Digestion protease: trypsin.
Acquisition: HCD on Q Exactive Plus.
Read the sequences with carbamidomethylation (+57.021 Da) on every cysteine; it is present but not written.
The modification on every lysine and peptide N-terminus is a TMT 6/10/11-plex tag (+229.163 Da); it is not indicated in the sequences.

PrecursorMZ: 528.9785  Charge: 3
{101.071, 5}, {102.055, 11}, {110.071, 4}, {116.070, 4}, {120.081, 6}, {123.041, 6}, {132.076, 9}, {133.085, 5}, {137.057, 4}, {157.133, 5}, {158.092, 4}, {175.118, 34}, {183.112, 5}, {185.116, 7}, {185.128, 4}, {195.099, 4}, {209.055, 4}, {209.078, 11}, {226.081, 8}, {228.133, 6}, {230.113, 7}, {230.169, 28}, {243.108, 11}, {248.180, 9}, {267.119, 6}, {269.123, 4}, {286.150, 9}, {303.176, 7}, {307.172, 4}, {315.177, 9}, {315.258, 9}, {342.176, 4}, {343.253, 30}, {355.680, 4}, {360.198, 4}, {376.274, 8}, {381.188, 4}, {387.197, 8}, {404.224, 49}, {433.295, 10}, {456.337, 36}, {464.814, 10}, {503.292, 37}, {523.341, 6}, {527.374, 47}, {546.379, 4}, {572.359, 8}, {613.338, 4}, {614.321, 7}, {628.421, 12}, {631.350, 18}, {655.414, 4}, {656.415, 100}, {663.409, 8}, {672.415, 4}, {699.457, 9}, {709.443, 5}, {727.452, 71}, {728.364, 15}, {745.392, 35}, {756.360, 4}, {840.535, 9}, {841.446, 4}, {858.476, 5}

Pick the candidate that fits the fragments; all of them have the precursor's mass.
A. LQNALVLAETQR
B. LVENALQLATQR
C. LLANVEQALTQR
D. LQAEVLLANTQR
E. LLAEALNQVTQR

Option E, LLAEALNQVTQR.

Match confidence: 99%
Peak identities:
* 101.07 = Q immonium
* 102.06 = E immonium
* 157.13 = int(LA-CO)
* 158.09 = y1-NH3
* 175.12 = y1
* 185.13 = int(LA)
* 228.13 = int(LN)
* 230.11 = int(TQ)
* 230.17 = intact tag
* 243.11 = int(NQ)
* 286.15 = y2-NH3
* 303.18 = y2
* 307.17 = y5-H2O^2+
* 315.26 = a1
* 342.18 = int(NQV)
* 343.25 = b1
* 387.20 = y3-NH3
* 404.22 = y3
* 456.34 = b2
* 503.29 = y4
* 527.37 = b3
* 613.34 = y5-H2O
* 614.32 = y5-NH3
* 628.42 = a4
* 631.35 = y5
* 656.42 = b4
* 699.46 = a5
* 709.44 = b5-H2O
* 727.45 = b5
* 728.36 = y6-NH3
* 745.39 = y6
* 840.54 = b6
* 841.45 = y7-NH3
* 858.48 = y7